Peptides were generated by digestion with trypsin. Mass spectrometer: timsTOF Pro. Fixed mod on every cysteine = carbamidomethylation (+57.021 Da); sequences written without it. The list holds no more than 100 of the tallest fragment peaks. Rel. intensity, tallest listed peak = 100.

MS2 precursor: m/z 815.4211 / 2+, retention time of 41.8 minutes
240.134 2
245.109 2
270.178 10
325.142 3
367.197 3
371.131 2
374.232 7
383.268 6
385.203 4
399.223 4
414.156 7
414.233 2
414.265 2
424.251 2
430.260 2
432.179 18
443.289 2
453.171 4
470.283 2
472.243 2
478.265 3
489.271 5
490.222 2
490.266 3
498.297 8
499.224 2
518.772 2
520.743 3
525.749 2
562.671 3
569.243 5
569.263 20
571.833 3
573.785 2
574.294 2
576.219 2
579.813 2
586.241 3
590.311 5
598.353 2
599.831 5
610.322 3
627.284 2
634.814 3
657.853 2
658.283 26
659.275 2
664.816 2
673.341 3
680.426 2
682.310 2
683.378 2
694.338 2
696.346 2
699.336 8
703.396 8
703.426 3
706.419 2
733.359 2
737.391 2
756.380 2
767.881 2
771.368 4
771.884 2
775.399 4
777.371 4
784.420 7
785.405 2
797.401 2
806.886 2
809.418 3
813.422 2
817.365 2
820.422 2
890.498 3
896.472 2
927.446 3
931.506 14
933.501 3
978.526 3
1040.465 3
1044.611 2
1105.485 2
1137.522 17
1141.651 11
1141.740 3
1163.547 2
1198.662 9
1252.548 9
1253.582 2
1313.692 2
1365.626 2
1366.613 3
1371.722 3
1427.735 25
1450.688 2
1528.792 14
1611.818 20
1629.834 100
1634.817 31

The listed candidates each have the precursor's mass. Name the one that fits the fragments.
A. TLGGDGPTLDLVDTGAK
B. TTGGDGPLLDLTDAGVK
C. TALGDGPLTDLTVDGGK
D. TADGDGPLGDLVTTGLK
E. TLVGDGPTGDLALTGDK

B

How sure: 0.99
Annotation: 414.156 b5-H2O, 432.179 b5, 472.243 y5-NH3, 489.271 y5, 586.241 b7, 590.311 y6, 599.831 y12 2+, 699.336 b8, 703.396 y7, 756.380 y16-NH3 2+, 927.446 b10, 931.506 y9, 1044.611 y10, 1141.651 y11, 1198.662 y12, 1313.692 y13, 1427.735 y15, 1528.792 y16, 1629.834 parent